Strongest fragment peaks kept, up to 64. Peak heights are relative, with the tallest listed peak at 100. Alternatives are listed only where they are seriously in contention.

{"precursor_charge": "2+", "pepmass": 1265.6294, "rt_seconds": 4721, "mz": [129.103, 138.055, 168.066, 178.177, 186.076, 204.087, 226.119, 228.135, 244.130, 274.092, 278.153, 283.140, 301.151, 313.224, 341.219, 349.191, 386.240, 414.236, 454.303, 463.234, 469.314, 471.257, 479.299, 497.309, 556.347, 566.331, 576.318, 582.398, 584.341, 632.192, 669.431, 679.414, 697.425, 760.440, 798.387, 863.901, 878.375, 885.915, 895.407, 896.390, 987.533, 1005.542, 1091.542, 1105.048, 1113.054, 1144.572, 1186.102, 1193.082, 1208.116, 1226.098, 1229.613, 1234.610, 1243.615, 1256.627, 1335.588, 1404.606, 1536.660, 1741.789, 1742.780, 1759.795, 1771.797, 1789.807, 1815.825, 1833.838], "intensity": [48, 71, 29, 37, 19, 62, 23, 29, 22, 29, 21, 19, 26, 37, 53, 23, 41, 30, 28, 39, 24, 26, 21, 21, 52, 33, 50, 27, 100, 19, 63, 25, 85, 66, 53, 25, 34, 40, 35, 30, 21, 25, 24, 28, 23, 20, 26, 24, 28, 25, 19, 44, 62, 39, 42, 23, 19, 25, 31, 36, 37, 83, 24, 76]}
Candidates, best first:
#1 DKGIGLIPTVNSPGHMDAILNAMK, carrying a calcium ion in place of two protons (+37.947 Da) at an undetermined site | 0.90
Annotated peaks: 129.103: y1-H2O+, 226.119: b2-H2O+, 228.135: int LN, 244.130: b2+, 278.153: y2+, 283.140: b3-H2O+, 301.151: b3+, 341.219: int ILN, 349.191: y3+, 386.240: a4+, 414.236: b4+, 463.234: y4+, 471.257: b5+, 556.347: a6+, 566.331: b6-H2O+, 576.318: y5+, 584.341: b6+, 669.431: a7+, 679.414: b7-H2O+, 697.425: b7+, 760.440: y7+, 885.915: b17++, 895.407: y8-H2O+, 896.390: y8-NH3+, 1091.542: b21++, 1208.116: y23++, 1256.627: precursor-H2O++, 1335.588: y12+, 1404.606: y13-H2O+, 1536.660: y14+, 1815.825: y17-H2O+, 1833.838: y17+

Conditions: Peptides were produced with trypsin as the protease. Recorded with HCD fragmentation (instrument: Orbitrap Fusion Lumos).